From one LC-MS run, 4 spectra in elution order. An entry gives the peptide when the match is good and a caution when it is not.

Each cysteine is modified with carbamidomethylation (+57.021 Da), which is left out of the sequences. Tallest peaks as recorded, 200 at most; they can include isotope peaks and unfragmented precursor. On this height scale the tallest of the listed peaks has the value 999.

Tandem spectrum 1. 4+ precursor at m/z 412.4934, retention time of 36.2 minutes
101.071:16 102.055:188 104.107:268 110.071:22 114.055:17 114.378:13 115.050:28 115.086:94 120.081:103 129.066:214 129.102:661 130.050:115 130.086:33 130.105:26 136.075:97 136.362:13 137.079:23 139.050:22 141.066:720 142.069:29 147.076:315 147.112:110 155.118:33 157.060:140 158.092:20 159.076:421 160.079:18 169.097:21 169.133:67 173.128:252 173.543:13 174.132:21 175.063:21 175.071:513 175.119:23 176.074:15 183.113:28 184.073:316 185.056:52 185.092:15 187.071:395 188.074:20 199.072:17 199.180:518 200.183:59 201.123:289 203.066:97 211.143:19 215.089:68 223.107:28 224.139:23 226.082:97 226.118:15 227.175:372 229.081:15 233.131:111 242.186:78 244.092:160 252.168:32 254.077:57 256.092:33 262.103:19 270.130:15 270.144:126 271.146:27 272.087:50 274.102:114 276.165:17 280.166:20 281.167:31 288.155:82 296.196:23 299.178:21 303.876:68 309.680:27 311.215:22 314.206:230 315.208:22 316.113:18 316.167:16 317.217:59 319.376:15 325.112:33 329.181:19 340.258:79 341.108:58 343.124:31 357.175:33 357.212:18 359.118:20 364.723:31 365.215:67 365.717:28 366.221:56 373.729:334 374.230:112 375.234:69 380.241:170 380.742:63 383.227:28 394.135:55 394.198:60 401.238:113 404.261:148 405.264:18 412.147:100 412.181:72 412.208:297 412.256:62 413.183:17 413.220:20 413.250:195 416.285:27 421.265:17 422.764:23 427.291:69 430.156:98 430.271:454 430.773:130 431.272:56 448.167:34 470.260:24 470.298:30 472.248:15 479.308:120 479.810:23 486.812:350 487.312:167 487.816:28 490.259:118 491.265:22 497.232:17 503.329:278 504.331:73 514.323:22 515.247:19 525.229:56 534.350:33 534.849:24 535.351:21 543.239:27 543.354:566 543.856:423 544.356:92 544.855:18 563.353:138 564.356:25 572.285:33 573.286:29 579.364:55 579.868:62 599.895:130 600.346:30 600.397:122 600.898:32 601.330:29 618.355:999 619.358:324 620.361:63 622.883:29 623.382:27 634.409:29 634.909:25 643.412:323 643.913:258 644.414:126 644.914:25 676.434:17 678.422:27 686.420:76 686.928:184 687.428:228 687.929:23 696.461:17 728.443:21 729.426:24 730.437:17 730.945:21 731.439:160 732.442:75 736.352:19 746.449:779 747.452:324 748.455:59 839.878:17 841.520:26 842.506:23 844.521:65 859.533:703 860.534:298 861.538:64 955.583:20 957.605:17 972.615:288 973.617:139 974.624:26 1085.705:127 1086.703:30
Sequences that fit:
  ADSSSILIIKDVTRK isolated at M+1 (99%)
Intensity explained: 71%
Bond coverage: 12 of 14
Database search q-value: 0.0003
Taxon: Homo sapiens
Fragment ions: y1-H2O = 129.102 | y1-NH3 = 130.086 | y1-H2O isotope = 130.105 | internal SS-CO = 147.076 | y1 = 147.112 | internal SS-H2O = 157.060 | a2 = 159.076 | a2 isotope = 160.079 | internal SI-CO = 173.128 | internal SI-CO isotope = 174.132 | internal SS = 175.071 | internal SS isotope = 176.074 | internal SI-H2O = 183.113 | internal DS-H2O = 185.056 | b2 = 187.071 | b2 isotope = 188.074 | internal IL-CO = 199.180 | internal IL-CO isotope = 200.183 | internal SI = 201.123 | internal DS = 203.066 | internal IL = 227.175 | internal IK = 242.186 | internal SSS-H2O = 244.092 | y4 2+ = 252.168 | b3-H2O = 256.092 | internal SSS = 262.103 | internal SSI-H2O = 270.144 | internal SSI-H2O isotope = 271.146 | b3 = 274.102 | internal SSI = 288.155 | internal SIL-H2O = 296.196 | y5 2+ = 309.680 | internal SIL = 314.206 | internal SIL isotope = 315.208 | internal ILI = 340.258 | b4-H2O = 343.124 | internal IKD = 357.212 | y6-H2O 2+ = 364.723 | y6-NH3 2+ = 365.215 | y6-NH3 2+ isotope = 365.717 | y6 2+ = 373.729 | y6 2+ isotope = 374.230 | internal SSIL = 401.238 | y3 = 404.261 | y3 isotope = 405.264 | y7-H2O 2+ = 421.265 | internal SILI = 427.291 | b5-H2O = 430.156 | y7 2+ = 430.271 | y7 2+ isotope = 430.773 | y7 2+ 2nd isotope = 431.272 | b5 = 448.167 | internal IIKD = 470.298 | internal DVTR = 472.248 | y8 2+ = 486.812 | y8 2+ isotope = 487.312 | y8 2+ 2nd isotope = 487.816 | y4 = 503.329 | y4 isotope = 504.331 | y9-H2O 2+ = 534.350 | y9-H2O 2+ isotope = 534.849 | y9-H2O 2+ 2nd isotope = 535.351 | b6-H2O = 543.239 | y9 2+ = 543.354 | y9 2+ isotope = 543.856 | y9 2+ 2nd isotope = 544.356 | y9 2+ 3rd isotope = 544.855 | y10 2+ = 599.895 | y5-H2O = 600.346 | y10 2+ isotope = 600.397 | y10 2+ 2nd isotope = 600.898 | y5-NH3 = 601.330 | y5 = 618.355 | y5 isotope = 619.358 | y5 2nd isotope = 620.361 | y11-H2O 2+ = 634.409 | y11-H2O 2+ isotope = 634.909 | y11 2+ = 643.412 | y11 2+ isotope = 643.913 | y11 2+ 2nd isotope = 644.414 | y11 2+ 3rd isotope = 644.914 | y12 2+ = 686.928 | y12 2+ isotope = 687.428 | y12 2+ 2nd isotope = 687.929 | y6-H2O = 728.443 | y6-NH3 = 729.426 | y6 = 746.449 | y6 isotope = 747.452 | y6 2nd isotope = 748.455 | y7-H2O = 841.520 | y7-NH3 = 842.506 | y7 = 859.533 | y7 isotope = 860.534 | y7 2nd isotope = 861.538 | y8-NH3 = 955.583 | y8 = 972.615 | y8 isotope = 973.617 | y8 2nd isotope = 974.624 | y9 = 1085.705 | y9 isotope = 1086.703

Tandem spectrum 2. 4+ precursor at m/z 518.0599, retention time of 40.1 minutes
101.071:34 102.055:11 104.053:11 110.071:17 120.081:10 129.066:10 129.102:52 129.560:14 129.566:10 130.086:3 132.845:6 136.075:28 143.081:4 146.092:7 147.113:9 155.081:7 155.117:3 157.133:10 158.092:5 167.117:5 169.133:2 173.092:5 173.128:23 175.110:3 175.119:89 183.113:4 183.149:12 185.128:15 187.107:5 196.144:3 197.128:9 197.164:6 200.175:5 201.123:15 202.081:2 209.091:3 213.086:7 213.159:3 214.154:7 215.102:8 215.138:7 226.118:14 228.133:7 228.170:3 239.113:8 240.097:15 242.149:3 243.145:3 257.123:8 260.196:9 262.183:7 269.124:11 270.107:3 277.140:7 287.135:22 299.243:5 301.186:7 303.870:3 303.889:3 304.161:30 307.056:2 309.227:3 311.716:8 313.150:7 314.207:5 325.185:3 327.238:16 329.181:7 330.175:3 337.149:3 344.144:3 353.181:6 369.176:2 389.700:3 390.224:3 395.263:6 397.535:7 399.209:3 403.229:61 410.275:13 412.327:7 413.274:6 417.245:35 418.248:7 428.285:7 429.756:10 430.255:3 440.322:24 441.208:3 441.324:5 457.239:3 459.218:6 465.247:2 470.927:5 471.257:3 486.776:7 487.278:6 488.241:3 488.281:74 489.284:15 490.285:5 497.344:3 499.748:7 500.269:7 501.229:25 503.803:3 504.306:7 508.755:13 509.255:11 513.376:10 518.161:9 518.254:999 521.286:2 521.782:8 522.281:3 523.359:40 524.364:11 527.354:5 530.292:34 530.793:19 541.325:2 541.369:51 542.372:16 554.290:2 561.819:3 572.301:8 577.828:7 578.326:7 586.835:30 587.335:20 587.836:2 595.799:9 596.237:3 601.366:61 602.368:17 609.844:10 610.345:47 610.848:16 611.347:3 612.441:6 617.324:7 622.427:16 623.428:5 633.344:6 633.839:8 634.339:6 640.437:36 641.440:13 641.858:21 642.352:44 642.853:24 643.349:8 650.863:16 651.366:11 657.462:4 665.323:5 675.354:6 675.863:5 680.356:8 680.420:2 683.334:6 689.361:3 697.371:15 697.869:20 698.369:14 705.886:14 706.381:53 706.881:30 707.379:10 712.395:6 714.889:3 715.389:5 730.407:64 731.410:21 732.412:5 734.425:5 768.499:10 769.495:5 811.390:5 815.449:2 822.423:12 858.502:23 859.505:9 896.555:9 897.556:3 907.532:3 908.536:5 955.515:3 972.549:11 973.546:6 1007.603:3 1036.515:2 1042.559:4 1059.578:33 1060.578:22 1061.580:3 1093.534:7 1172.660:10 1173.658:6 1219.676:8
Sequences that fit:
  KVVITVQQLSNKELAIER isolated at M+1 (99%)
Intensity explained: 45%
Bond coverage: 16 of 17
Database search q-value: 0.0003
Taxon: Homo sapiens
Fragment ions: imm(Q) = 101.071 | imm(E) = 102.055 | b3-H2O 2+ = 155.117 | internal LA-CO = 157.133 | y1-NH3 = 158.092 | internal TV-CO = 173.128 | y1 = 175.119 | internal TV-H2O = 183.113 | internal LA = 185.128 | internal IT-H2O = 197.128 | a2 = 200.175 | internal TV = 201.123 | internal SN = 202.081 | internal VI = 213.159 | internal QL-CO = 214.154 | internal IT = 215.138 | internal VQ = 228.133 | b2 = 228.170 | internal QL = 242.149 | internal NK = 243.145 | internal QQ = 257.123 | b5-H2O 2+ = 262.183 | y2-NH3 = 287.135 | a3 = 299.243 | y5 2+ = 301.186 | y2 = 304.161 | b3-H2O = 309.227 | b6-H2O 2+ = 311.716 | internal VIT = 314.207 | b3 = 327.238 | internal TVQ = 329.181 | internal SNK = 330.175 | a4 = 412.327 | internal VVIT = 413.274 | y3 = 417.245 | y3 isotope = 418.248 | y7 2+ = 429.756 | y7 2+ isotope = 430.255 | b4 = 440.322 | b4 isotope = 441.324 | internal TVQQ = 457.239 | internal SNKE = 459.218 | y8 2+ = 486.776 | y8 2+ isotope = 487.278 | y4 = 488.281 | y4 isotope = 489.284 | y4 2nd isotope = 490.285 | a5 = 513.376 | y9-H2O 2+ = 521.286 | y9-NH3 2+ = 521.782 | y9-NH3 2+ isotope = 522.281 | b5-H2O = 523.359 | b5-H2O isotope = 524.364 | y9 2+ = 530.292 | y9 2+ isotope = 530.793 | b5 = 541.369 | b5 isotope = 542.372 | y10-H2O 2+ = 577.828 | y10-H2O 2+ isotope = 578.326 | y10 2+ = 586.835 | y10 2+ isotope = 587.335 | y10 2+ 2nd isotope = 587.836 | y5 = 601.366 | y5 isotope = 602.368 | a6 = 612.441 | b6-H2O = 622.427 | b6-H2O isotope = 623.428 | b6 = 640.437 | b6 isotope = 641.440 | y11-H2O 2+ = 641.858 | y11-NH3 2+ = 642.352 | y11-NH3 2+ isotope = 642.853 | y11-NH3 2+ 2nd isotope = 643.349 | y11 2+ = 650.863 | y11 2+ isotope = 651.366 | y12-H2O 2+ = 705.886 | y12-NH3 2+ = 706.381 | y12-NH3 2+ isotope = 706.881 | y12-NH3 2+ 2nd isotope = 707.379 | y6-H2O = 712.395 | y12 2+ = 714.889 | y12 2+ isotope = 715.389 | y6 = 730.407 | y6 isotope = 731.410 | y6 2nd isotope = 732.412 | b13 2+ = 734.425 | b7 = 768.499 | b7 isotope = 769.495 | y7 = 858.502 | y7 isotope = 859.505 | b8 = 896.555 | b8 isotope = 897.556 | y8-NH3 = 955.515 | y8 = 972.549 | y8 isotope = 973.546 | y9-NH3 = 1042.559 | y9 = 1059.578 | y9 isotope = 1060.578 | y9 2nd isotope = 1061.580 | y10 = 1172.660 | y10 isotope = 1173.658

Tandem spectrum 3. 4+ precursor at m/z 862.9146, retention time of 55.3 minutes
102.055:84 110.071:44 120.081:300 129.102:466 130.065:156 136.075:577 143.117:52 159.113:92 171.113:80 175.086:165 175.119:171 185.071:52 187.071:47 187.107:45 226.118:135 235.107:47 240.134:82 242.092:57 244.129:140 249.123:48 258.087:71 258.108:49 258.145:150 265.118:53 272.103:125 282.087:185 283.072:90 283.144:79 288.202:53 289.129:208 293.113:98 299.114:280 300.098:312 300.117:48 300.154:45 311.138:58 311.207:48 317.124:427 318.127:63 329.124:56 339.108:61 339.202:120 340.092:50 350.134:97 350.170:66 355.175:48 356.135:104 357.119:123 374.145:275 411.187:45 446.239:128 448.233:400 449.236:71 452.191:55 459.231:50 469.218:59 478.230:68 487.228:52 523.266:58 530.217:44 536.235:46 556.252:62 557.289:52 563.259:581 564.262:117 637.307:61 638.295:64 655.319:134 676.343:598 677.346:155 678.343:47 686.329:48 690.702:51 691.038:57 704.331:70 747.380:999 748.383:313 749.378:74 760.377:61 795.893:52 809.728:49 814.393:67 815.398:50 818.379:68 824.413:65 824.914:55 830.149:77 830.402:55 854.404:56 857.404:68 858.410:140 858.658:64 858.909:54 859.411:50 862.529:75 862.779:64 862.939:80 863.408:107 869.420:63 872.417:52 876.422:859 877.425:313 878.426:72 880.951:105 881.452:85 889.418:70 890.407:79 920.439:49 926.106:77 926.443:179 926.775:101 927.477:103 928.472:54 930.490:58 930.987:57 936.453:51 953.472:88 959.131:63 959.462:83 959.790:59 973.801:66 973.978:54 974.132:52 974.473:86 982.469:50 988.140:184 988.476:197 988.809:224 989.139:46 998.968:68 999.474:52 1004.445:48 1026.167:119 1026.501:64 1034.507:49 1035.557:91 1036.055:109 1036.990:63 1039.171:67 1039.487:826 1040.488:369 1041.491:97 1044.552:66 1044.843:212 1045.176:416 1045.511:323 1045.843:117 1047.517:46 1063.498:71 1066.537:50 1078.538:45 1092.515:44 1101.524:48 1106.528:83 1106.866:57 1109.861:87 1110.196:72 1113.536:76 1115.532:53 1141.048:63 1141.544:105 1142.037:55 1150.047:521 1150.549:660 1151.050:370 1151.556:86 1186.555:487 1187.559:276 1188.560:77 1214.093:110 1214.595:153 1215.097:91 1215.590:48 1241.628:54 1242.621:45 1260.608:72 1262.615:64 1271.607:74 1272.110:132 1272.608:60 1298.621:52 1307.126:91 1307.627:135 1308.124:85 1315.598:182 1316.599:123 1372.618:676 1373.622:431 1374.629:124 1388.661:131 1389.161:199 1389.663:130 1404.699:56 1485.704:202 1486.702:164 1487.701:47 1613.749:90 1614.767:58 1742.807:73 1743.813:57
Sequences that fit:
  NW[+15.9949]GLSVYADKPETTKEQLGEFYEALDCLR (75%)
Fragment ions: imm(E) = 102.055 | imm(F) = 120.081 | imm(Y) = 136.075 | internal GL-CO = 143.117 | internal SV-CO = 159.113 | internal GL = 171.113 | y1 = 175.119 | internal AD = 187.071 | internal SV = 187.107 | internal YA = 235.107 | internal KE-H2O = 240.134 | internal DK = 244.129 | internal EQ = 258.108 | internal KE = 258.145 | internal YE-CO = 265.118 | internal FY-CO = 283.144 | y2 = 288.202 | a2 = 289.129 | internal YE = 293.113 | b2-H2O = 299.114 | b2-NH3 = 300.098 | b2-H2O isotope = 300.117 | internal LGE = 300.154 | internal FY = 311.138 | b2 = 317.124 | b2 isotope = 318.127 | internal YAD = 350.134 | internal SVY = 350.170 | b3-H2O = 356.135 | b3-NH3 = 357.119 | b3 = 374.145 | y3 = 448.233 | y3 isotope = 449.236 | a4 = 459.231 | b4-H2O = 469.218 | internal YADK = 478.230 | b4 = 487.228 | b5-H2O = 556.252 | internal PETTK = 557.289 | y4 = 563.259 | y4 isotope = 564.262 | b17 3+ = 655.319 | y5 = 676.343 | y5 isotope = 677.346 | y5 2nd isotope = 678.343 | y6 = 747.380 | y6 isotope = 748.383 | y20 3+ = 809.728 | b7-H2O = 818.379 | b22 3+ = 858.410 | prec-NH3 4+ = 858.658 | prec-NH3 4+ isotope = 858.909 | y7 = 876.422 | y7 isotope = 877.425 | y7 2nd isotope = 878.426 | b8-H2O = 889.418 | b8-NH3 = 890.407 | y23 3+ = 926.106 | y23 3+ isotope = 926.443 | y23 3+ 2nd isotope = 926.775 | y24 3+ = 959.131 | y24 3+ isotope = 959.462 | y24 3+ 2nd isotope = 959.790 | b17 2+ = 982.469 | y25 3+ = 988.140 | y25 3+ isotope = 988.476 | y25 3+ 2nd isotope = 988.809 | y25 3+ 3rd isotope = 989.139 | b9-H2O = 1004.445 | y17 2+ = 1036.990 | y8 = 1039.487 | y8 isotope = 1040.488 | y8 2nd isotope = 1041.491 | y27 3+ = 1044.843 | y27 3+ isotope = 1045.176 | y27 3+ 2nd isotope = 1045.511 | y27 3+ 3rd isotope = 1045.843 | y18-H2O 2+ = 1092.515 | y18 2+ = 1101.524 | y19-H2O 2+ = 1141.048 | y19-NH3 2+ = 1141.544 | y19-NH3 2+ isotope = 1142.037 | y19 2+ = 1150.047 | y19 2+ isotope = 1150.549 | y19 2+ 2nd isotope = 1151.050 | y19 2+ 3rd isotope = 1151.556 | y9 = 1186.555 | y9 isotope = 1187.559 | y9 2nd isotope = 1188.560 | y20 2+ = 1214.093 | y20 2+ isotope = 1214.595 | y20 2+ 2nd isotope = 1215.097 | y20 2+ 3rd isotope = 1215.590 | y21 2+ = 1271.607 | y21 2+ isotope = 1272.110 | y21 2+ 2nd isotope = 1272.608 | y22-NH3 2+ = 1298.621 | y22 2+ = 1307.126 | y22 2+ isotope = 1307.627 | y22 2+ 2nd isotope = 1308.124 | y10 = 1315.598 | y10 isotope = 1316.599 | y11 = 1372.618 | y11 isotope = 1373.622 | y11 2nd isotope = 1374.629 | y23 2+ = 1388.661 | y23 2+ isotope = 1389.161 | y23 2+ 2nd isotope = 1389.663 | y12 = 1485.704 | y12 isotope = 1486.702 | y12 2nd isotope = 1487.701 | y13 = 1613.749 | y14 = 1742.807 | y14 isotope = 1743.813

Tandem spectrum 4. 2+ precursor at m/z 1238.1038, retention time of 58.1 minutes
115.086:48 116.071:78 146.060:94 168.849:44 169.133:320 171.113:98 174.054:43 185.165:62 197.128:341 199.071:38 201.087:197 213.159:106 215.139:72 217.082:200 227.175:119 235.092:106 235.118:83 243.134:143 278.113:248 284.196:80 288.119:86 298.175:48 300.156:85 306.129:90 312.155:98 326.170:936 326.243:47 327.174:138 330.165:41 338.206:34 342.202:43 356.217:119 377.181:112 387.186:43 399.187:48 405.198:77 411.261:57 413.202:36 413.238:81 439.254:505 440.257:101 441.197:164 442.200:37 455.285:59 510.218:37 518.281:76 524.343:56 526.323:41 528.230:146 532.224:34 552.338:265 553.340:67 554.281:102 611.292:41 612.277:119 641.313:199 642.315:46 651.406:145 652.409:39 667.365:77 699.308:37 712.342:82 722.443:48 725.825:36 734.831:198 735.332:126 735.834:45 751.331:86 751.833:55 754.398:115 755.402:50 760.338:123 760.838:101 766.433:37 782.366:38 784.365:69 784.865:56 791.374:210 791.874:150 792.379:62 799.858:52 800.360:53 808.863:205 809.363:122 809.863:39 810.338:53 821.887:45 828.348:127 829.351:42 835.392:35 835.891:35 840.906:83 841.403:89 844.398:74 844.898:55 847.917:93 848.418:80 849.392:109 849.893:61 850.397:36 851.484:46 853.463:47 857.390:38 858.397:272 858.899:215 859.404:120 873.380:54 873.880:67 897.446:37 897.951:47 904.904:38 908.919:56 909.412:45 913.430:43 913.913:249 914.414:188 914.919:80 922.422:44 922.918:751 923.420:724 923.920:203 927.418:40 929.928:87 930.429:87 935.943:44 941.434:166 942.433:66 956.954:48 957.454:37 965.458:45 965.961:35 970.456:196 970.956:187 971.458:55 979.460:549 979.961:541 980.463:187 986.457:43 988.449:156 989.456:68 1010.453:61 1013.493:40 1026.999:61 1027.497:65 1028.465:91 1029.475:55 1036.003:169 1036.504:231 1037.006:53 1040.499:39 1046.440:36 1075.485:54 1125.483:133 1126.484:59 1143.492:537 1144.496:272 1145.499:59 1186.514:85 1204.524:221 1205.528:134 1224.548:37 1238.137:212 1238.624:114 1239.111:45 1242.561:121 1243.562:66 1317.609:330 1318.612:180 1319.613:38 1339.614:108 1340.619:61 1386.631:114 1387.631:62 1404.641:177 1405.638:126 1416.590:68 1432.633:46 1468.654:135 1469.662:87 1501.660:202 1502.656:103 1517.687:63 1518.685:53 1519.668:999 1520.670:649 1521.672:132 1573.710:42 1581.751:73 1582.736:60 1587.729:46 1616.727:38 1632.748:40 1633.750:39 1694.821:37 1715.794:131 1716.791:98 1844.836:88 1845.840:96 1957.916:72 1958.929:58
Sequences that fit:
  SW[+3.9949]VPHTFESELSDPVELLVAES (90%)
Precursor error: +3.1 ppm
Intensity explained: 67%
Bond coverage: 17 of 21
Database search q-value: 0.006
Taxon: Homo sapiens
Fragment ions: internal VP-CO = 169.133 | internal VA = 171.113 | internal LV-CO = 185.165 | internal VP = 197.128 | internal AE = 201.087 | internal LV = 213.159 | internal EL-CO = 215.139 | y2-H2O = 217.082 | internal LL = 227.175 | y2 = 235.092 | internal PH = 235.118 | internal EL = 243.134 | b2 = 278.113 | internal LVA = 284.196 | y3-H2O = 288.119 | internal VAE = 300.156 | y3 = 306.129 | internal DPV = 312.155 | internal PVE = 326.170 | internal LLV = 326.243 | internal PVE isotope = 327.174 | internal SEL = 330.165 | internal ELL-H2O = 338.206 | internal VEL = 342.202 | internal ELL = 356.217 | b3 = 377.181 | y4-H2O = 387.186 | internal SDPV = 399.187 | y4 = 405.198 | internal LSDP = 413.202 | internal LVAE = 413.238 | internal PVEL = 439.254 | internal PVEL isotope = 440.257 | internal DPVE = 441.197 | internal DPVE isotope = 442.200 | internal VELL = 455.285 | y5 = 518.281 | internal PVELL = 552.338 | internal PVELL isotope = 553.340 | b5 = 611.292 | internal PHTFE = 612.277 | internal PVELLV = 651.406 | internal PVELLV isotope = 652.409 | internal PHTFES = 699.308 | b6 = 712.342 | b13-H2O 2+ = 751.331 | b13-H2O 2+ isotope = 751.833 | b13 2+ = 760.338 | b13 2+ isotope = 760.838 | b14-H2O 2+ = 799.858 | b14-H2O 2+ isotope = 800.360 | b14 2+ = 808.863 | b14 2+ isotope = 809.363 | b14 2+ 2nd isotope = 809.863 | b15-H2O 2+ = 849.392 | b15-H2O 2+ isotope = 849.893 | b15-H2O 2+ 2nd isotope = 850.397 | b15 2+ = 858.397 | b15 2+ isotope = 858.899 | b15 2+ 2nd isotope = 859.404 | b16-H2O 2+ = 913.913 | b16-H2O 2+ isotope = 914.414 | b16-H2O 2+ 2nd isotope = 914.919 | b16 2+ = 922.918 | b16 2+ isotope = 923.420 | b16 2+ 2nd isotope = 923.920 | b17 2+ = 979.460 | b17 2+ isotope = 979.961 | b17 2+ 2nd isotope = 980.463 | b8 = 988.449 | b8 isotope = 989.456 | b18-H2O 2+ = 1026.999 | b18-H2O 2+ isotope = 1027.497 | b18 2+ = 1036.003 | b18 2+ isotope = 1036.504 | b18 2+ 2nd isotope = 1037.006 | b9 = 1075.485 | b10-H2O = 1186.514 | b10 = 1204.524 | b10 isotope = 1205.528 | b11 = 1317.609 | b11 isotope = 1318.612 | b11 2nd isotope = 1319.613 | b12-H2O = 1386.631 | b12-H2O isotope = 1387.631 | b12 = 1404.641 | b12 isotope = 1405.638 | b13-H2O = 1501.660 | b13-H2O isotope = 1502.656 | b13 = 1519.668 | b13 isotope = 1520.670 | b13 2nd isotope = 1521.672 | b14 = 1616.727 | b15 = 1715.794 | b15 isotope = 1716.791 | b16 = 1844.836 | b16 isotope = 1845.840 | b17 = 1957.916 | b17 isotope = 1958.929

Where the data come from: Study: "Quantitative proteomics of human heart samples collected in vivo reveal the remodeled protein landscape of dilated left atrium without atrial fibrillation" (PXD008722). The sample analysed here came from Homo sapiens. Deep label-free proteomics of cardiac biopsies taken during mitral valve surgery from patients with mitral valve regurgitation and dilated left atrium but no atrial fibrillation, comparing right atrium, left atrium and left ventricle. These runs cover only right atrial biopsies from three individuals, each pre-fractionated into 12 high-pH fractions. Recorded for this sample: material: right atrium biopsy; clinical group: mitral valve regurgitation; fraction: 2. Proteins were cut into peptides with trypsin. MS instrument: Q Exactive | fragmentation: HCD.